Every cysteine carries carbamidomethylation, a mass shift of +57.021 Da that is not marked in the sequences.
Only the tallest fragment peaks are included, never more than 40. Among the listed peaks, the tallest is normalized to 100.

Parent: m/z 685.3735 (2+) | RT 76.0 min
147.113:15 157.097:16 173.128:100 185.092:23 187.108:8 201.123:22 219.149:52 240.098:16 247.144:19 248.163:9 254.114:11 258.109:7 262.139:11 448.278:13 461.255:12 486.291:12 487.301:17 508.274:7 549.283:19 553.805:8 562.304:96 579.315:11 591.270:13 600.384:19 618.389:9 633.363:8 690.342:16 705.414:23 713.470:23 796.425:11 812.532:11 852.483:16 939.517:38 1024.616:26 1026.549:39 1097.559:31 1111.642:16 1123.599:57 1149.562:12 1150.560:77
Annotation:
147.113 → y1
248.163 → y2
448.278 → y4
618.389 → y6
705.414 → y7
852.483 → y8
939.517 → y9
1026.549 → y10
1123.599 → y11
562.304 → y11^2
247.144 → b2
461.255 → y9-18^2
219.149 → a2
157.097 → internal-PS-28
173.128 → internal-SI-28
185.092 → internal-PS
187.108 → internal-VS
201.123 → internal-SI
Proposed sequence: VFPSSFSAVSITK (almost certain, 99%)
Mods: none
Chemical formula: C64H100N14O19
Calculated mass: 1368.7289 Da
Precursor mass error: +2.6 ppm
Backbone bonds with an ion: 9 of 12
Neutral mass: 1368.732 Da

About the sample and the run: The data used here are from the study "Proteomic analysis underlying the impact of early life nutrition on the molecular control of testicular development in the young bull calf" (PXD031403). The material is from Bos taurus. Conditions of this sample: material: testes parenchyma. Digestion: trypsin. Fragmentation: HCD; instrument: Q Exactive.